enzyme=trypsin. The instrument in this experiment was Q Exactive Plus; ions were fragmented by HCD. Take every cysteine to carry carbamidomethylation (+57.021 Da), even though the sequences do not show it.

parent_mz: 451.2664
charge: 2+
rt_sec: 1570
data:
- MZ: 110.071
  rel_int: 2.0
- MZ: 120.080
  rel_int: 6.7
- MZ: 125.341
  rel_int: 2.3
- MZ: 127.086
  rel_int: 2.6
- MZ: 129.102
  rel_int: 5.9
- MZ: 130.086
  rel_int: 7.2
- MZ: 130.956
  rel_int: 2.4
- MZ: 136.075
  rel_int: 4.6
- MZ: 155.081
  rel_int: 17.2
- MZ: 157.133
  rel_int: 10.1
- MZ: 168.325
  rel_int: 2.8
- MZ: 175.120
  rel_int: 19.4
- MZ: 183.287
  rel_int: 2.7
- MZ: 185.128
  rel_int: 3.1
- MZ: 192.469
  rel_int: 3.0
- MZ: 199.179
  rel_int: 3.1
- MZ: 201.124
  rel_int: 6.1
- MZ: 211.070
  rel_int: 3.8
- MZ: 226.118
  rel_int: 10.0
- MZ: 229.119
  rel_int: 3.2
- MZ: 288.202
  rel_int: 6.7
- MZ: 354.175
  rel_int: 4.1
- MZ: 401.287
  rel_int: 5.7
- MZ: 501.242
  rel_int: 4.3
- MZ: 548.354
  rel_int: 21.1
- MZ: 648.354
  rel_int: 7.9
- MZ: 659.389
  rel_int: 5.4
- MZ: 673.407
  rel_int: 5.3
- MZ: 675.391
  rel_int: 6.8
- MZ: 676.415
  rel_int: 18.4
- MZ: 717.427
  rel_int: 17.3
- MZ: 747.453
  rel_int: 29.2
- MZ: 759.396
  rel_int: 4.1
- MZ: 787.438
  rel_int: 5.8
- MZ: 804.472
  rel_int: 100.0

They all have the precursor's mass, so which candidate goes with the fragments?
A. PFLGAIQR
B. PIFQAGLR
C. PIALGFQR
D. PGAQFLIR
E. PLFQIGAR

D, namely PGAQFLIR.

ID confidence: confident
Assignments: immonium F at 120.080, a2 at 127.086, b2 at 155.081, y1 at 175.120, b3 at 226.118, y2 at 288.202, b4 at 354.175, y3 at 401.287, b5 at 501.242, y4 at 548.354, y5-NH3 at 659.389, y5 at 676.415, y6 at 747.453, y7-NH3 at 787.438, y7 at 804.472